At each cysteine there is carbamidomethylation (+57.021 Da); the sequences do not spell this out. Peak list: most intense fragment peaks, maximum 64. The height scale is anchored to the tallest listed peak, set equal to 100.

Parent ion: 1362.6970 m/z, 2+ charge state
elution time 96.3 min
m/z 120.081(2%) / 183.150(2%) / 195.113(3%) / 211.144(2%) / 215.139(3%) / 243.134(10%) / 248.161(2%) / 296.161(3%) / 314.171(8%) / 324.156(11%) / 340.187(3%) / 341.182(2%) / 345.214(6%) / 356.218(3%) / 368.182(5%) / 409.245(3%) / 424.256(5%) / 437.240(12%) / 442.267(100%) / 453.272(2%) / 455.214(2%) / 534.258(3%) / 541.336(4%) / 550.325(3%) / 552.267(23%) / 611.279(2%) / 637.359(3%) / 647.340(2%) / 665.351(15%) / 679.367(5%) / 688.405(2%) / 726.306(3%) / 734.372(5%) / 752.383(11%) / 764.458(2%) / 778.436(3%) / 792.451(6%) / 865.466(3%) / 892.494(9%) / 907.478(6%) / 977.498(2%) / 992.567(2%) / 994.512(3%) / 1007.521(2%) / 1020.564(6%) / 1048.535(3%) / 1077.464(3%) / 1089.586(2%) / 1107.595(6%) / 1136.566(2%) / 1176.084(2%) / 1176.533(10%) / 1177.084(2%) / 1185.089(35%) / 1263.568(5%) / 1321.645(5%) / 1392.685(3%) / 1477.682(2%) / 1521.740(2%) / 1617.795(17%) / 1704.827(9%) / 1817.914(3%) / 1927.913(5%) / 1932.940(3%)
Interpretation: LELPPELDISPGAAGGAEDGFFVPPTK 99%
Elemental formula: C125H190N28O40
Precursor error: +3.7 ppm
Matched intensity: 79%
Bond coverage: 19 of 26
Source protein: Coatomer subunit alpha (COPA, P53621)
Fragment ions:
m/z 120.081: imm F
m/z 183.150: internal-LP-CO
m/z 195.113: internal-PP
m/z 211.144: internal-LP
m/z 215.139: a2
m/z 243.134: b2
m/z 248.161: y2
m/z 296.161: internal-PPT
m/z 324.156: internal-PPE
m/z 340.187: internal-ELP
m/z 345.214: y3
m/z 356.218: b3
m/z 424.256: y4-H2O
m/z 437.240: internal-ELPP
m/z 442.267: y4
m/z 453.272: b4
m/z 455.214: internal-PELD
m/z 541.336: y5
m/z 550.325: b5
m/z 552.267: internal-PPELD
m/z 665.351: internal-PPELDI
m/z 679.367: b6
m/z 688.405: y6
m/z 764.458: a7
m/z 792.451: b7
m/z 892.494: y8
m/z 907.478: b8
m/z 992.567: a9
m/z 1007.521: y9
m/z 1020.564: b9
m/z 1089.586: b10-H2O
m/z 1107.595: b10
m/z 1136.566: y10
m/z 1176.084: y24-H2O++
m/z 1185.089: y24++
m/z 1321.645: y13
m/z 1392.685: y14
m/z 1617.795: y17
m/z 1704.827: y18
m/z 1817.914: y19
m/z 1932.940: y20

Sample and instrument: Species sampled: Homo sapiens. The sample: material: kidney tissue; method: LC-MS/MS, Q Exactive HF. Fragmentation: HCD.